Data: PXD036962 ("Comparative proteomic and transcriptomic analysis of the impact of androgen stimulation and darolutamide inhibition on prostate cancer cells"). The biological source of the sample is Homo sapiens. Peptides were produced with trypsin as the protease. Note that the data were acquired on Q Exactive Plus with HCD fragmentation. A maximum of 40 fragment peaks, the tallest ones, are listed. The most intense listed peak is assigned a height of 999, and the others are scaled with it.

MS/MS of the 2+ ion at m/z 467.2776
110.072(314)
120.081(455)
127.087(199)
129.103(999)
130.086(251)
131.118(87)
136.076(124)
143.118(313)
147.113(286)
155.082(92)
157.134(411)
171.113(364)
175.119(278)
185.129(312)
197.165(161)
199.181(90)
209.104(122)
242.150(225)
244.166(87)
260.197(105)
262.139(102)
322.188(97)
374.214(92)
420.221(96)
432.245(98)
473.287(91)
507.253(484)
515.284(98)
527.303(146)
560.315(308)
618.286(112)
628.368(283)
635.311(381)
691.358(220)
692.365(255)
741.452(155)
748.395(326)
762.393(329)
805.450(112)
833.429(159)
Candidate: KIIM(+15.99)GLDK [90%]
Molecular formula: C41H76N10O12S
Theoretical neutral mass: 932.5365 Da
Bond coverage: 5 of 7
Protein: Nuclear cap-binding protein subunit 2 (NCBP2, P52298)
Organism: Homo sapiens
Measured neutral mass: 932.541 Da
Residues the ladder does not order: I3-M4, G5-L6
Peak labels: y1-H2O 129.103, y1 147.113, y6-CH4SO 628.368, y6 692.365, y1-NH3 130.086, y7-CH4SO 741.452, y7 805.450, y2 262.139, y4 432.245, y5-CH4SO 515.284